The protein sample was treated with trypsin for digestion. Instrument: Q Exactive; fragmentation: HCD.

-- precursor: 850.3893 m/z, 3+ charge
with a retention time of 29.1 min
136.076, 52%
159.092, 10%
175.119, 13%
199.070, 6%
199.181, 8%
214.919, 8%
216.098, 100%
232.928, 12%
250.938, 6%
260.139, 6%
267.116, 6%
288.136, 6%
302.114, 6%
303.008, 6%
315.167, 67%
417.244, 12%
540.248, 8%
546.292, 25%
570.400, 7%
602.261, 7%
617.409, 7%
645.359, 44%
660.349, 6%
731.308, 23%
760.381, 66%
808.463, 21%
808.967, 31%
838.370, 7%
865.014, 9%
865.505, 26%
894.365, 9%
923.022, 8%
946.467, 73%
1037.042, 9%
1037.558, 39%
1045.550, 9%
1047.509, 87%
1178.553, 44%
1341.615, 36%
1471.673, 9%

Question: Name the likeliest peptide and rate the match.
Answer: SQVYPTASNMEYMTWDVELER, 90%

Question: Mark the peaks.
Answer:
175.119: y1
417.244: y3
546.292: y4
645.359: y5
760.381: y6
946.467: y7
1047.509: y8
1178.553: y9
1341.615: y10
216.098: b2
315.167: b3
199.070: b2-NH3
260.139: int TW-CO
288.136: int TW
302.114: int WD
602.261: int PTASNM
136.076: immonium Y
159.092: immonium W